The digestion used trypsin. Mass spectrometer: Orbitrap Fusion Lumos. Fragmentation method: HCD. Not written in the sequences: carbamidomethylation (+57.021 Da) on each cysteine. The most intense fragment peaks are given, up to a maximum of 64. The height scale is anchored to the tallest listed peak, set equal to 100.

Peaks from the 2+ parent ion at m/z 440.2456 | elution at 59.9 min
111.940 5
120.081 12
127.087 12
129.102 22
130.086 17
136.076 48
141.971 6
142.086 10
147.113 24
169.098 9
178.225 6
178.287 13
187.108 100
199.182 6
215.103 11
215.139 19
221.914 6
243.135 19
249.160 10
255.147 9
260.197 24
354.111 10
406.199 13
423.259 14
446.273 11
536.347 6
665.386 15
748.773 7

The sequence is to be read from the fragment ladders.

Precursor neutral mass is 878.477 Da (m/z 440.2456, charge state 2+).

Reading the y ions from the C-terminus, with water plus a proton (19.018) as the start:
y1 147.113: +128.095 = K
y2 260.197: +113.084 = L/I
y3 423.259: +163.062 = Y
y4 536.347: +113.088 = L/I
y5 665.386: +129.039 = E
What is left from the last y ion to MH+: 214.10 = a gap, perhaps D + V

Partial sequence: <gap 214.10>ELYLK. Mass does not tell L from I, so L stands for either.

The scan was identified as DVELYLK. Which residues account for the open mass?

214.10 = DV (calculated 214.095)
Total: 878.475 Da calculated, 878.477 Da from the precursor.

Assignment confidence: confident, 99%
What each peak is: 129.10 y1-H2O; 130.09 y1-NH3; 136.08 imm. Y; 147.11 y1; 187.11 a2; 215.10 b2; 215.14 internal-EL-CO; 243.14 internal-EL; 260.20 y2; 406.20 internal-ELY; 423.26 y3; 536.35 y4; 665.39 y5